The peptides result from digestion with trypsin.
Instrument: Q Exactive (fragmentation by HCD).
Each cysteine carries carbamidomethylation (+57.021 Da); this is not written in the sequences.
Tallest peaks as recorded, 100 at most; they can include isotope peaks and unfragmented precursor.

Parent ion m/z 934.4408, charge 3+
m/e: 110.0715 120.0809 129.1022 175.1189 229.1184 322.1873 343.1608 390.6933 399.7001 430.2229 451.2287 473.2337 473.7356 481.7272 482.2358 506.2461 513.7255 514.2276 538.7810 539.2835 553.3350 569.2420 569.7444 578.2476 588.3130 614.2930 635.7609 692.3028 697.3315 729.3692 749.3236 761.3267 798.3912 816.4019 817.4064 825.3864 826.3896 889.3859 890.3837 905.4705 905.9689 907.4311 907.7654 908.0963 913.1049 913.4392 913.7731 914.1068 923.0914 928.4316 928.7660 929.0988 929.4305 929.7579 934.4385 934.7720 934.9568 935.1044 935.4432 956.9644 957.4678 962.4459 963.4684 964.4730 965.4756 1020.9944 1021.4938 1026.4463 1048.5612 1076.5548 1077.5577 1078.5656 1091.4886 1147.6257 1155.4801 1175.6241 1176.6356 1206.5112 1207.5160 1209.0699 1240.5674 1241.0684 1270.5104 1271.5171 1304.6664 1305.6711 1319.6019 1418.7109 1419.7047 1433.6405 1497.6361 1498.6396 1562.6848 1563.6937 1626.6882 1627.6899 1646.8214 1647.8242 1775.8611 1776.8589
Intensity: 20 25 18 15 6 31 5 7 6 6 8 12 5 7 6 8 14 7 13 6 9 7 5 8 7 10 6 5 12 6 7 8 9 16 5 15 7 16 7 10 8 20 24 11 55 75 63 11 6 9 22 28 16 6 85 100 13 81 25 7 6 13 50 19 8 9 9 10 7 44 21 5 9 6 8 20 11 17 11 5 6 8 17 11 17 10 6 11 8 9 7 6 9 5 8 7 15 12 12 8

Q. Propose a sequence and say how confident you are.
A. RLCPTTSFLVENLDEHQM[+15.9949]YEFR (prob. 99%)

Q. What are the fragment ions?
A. 175.1189 y1 | 322.1873 y2 | 451.2287 y3 | 614.2930 y4 | 761.3267 y5 | 889.3859 y6 | 1026.4463 y7 | 513.7255 y7^2 | 1155.4801 y8 | 578.2476 y8^2 | 1270.5104 y9 | 635.7609 y9^2 | 692.3028 y10^2 | 1497.6361 y11 | 749.3236 y11^2 | 1626.6882 y12 | 430.2229 b3 | 729.3692 b6 | 816.4019 b7 | 963.4684 b8 | 482.2358 b8^2 | 1076.5548 b9 | 538.7810 b9^2 | 1175.6241 b10 | 588.3130 b10^2 | 1304.6664 b11 | 1418.7109 b12 | 1646.8214 b14 | 1775.8611 b15 | 956.9644 b16^2 | 1020.9944 b17^2 | 1240.5674 b20^2 | 697.3315 y5-CH4SO | 825.3864 y6-CH4SO | 962.4459 y7-CH4SO | 481.7272 y7-CH4SO^2 | 1091.4886 y8-CH4SO | 569.2420 y8-H2O^2 | 1206.5112 y9-CH4SO | 1319.6019 y10-CH4SO | 1433.6405 y11-CH4SO | 1562.6848 y12-CH4SO | 798.3912 b7-H2O | 399.7001 b7-H2O^2 | 473.2337 b8-H2O^2 | 1048.5612 a9 | 1147.6257 a10 | 913.1049 parent-CH4SO^3 | 928.4316 parent-H2O^3 | 928.7660 parent-NH3^3 | 934.4385 parent^3 | 229.1184 internal VE | 343.1608 internal VEN | 110.0715 imm(H) | 120.0809 imm(F) | 473.7356 b8-H2O^2+i | 514.2276 y7^2+i | 539.2835 b9^2+i | 569.7444 y8-H2O^2+i | 817.4064 b7+i | 826.3896 y6-CH4SO+i | 890.3837 y6+i | 913.4392 parent-CH4SO^3+i | 913.7731 parent-CH4SO^3+2i | 914.1068 parent-CH4SO^3+3i | 929.0988 parent-NH3^3+i | 929.4305 parent-NH3^3+2i | 929.7579 parent-NH3^3+3i | 934.7720 parent^3+i | 935.1044 parent^3+2i | 935.4432 parent^3+3i | 957.4678 b16^2+i | 964.4730 b8+i | 965.4756 b8+2i | 1021.4938 b17^2+i | 1077.5577 b9+i | 1078.5656 b9+2i | 1176.6356 b10+i | 1207.5160 y9-CH4SO+i | 1241.0684 b20^2+i | 1271.5171 y9+i | 1305.6711 b11+i | 1419.7047 b12+i | 1498.6396 y11+i | 1563.6937 y12-CH4SO+i | 1627.6899 y12+i | 1647.8242 b14+i | 1776.8589 b15+i

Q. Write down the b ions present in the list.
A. b3, b6, b7, b8, b9, b10, b11, b12, b14, b15, b16, b17 and b20.